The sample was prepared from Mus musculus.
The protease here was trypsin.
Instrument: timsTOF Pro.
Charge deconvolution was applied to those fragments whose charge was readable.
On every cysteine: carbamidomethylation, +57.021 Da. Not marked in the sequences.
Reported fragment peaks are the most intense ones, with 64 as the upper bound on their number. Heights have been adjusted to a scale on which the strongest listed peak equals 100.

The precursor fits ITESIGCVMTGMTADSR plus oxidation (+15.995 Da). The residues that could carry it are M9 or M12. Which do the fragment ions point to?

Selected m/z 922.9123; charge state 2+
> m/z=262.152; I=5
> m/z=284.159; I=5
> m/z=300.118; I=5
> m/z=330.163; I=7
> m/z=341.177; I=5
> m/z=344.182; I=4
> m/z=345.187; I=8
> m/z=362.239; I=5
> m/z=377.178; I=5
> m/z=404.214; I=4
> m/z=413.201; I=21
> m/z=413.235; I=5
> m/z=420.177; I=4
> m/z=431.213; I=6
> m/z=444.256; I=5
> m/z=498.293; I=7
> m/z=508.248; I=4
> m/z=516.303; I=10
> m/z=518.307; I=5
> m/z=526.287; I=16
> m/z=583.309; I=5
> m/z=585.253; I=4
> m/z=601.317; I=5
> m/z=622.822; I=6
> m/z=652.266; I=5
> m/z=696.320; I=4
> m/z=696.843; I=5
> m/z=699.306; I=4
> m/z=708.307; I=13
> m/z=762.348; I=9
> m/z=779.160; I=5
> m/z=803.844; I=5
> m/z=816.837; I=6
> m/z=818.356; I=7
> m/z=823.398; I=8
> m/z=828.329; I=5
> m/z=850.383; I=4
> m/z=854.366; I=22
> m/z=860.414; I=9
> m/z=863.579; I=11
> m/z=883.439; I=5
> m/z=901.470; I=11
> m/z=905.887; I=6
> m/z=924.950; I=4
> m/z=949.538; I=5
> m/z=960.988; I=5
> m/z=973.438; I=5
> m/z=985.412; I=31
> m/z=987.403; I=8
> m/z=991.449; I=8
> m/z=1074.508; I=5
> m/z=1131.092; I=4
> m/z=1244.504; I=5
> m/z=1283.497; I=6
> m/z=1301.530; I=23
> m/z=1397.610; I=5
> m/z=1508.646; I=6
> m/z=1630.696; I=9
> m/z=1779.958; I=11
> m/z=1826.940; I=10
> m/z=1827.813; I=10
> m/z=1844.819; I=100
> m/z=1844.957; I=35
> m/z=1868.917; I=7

The modified site is M12, giving ITESIGCVMTGM[Oxidation]TADSR. The fragment evidence, y8+ at 854.366 and b9+ at 991.449, agrees with M12 but not with M9.

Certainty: 99%
Fragment assignments:
y2+	262.152
b3+	344.182
y3+	377.178
b4-H2O+	413.201
b4+	431.213
b5-H2O+	526.287
b6-H2O+	583.309
b6+	601.317
y8+	854.366
b8+	860.414
b9-H2O+	973.438
y9+	985.412
b9+	991.449
y11+	1244.504
y12+	1301.530
b13+	1397.610
y15+	1630.696
prec+	1844.819